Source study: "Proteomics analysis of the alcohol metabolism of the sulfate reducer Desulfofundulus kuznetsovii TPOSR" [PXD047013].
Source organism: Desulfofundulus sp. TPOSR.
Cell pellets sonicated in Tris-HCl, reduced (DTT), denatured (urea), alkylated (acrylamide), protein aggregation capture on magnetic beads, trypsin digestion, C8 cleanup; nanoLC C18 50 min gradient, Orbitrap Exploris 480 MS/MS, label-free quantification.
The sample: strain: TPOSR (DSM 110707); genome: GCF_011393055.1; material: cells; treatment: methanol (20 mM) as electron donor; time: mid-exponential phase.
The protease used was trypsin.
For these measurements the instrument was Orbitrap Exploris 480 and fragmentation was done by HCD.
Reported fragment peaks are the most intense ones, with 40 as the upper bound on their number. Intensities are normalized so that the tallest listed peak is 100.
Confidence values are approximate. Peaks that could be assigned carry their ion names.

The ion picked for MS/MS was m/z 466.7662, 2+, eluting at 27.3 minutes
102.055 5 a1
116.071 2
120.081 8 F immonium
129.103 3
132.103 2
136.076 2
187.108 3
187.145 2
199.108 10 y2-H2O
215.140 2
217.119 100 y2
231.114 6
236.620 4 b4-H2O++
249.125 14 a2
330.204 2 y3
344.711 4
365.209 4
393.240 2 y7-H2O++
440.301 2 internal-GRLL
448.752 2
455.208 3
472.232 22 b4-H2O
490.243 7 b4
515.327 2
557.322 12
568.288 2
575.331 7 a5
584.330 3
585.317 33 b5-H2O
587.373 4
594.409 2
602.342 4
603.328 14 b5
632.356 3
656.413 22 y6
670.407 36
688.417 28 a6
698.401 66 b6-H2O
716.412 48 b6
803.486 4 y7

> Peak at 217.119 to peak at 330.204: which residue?
Taking the difference yields 113.085, in agreement with leucine or isoleucine (L/I), residue mass 113.084.

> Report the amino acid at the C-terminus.
The residue is threonine (T).

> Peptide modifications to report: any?
No, nothing to report.

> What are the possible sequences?
EFGRLLPT (firm, 99%)

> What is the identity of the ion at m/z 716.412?
m/z 716.412 is due to b6, that is, the first 6 residues (EFGRLL), charge 1+.

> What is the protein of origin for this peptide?
Succinate--CoA ligase [ADP-forming] subunit beta (sucC, A0A1M6BK30, Desulfofundulus thermosubterraneus), residues 165 to 172.

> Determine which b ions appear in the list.
b4, b5 and b6.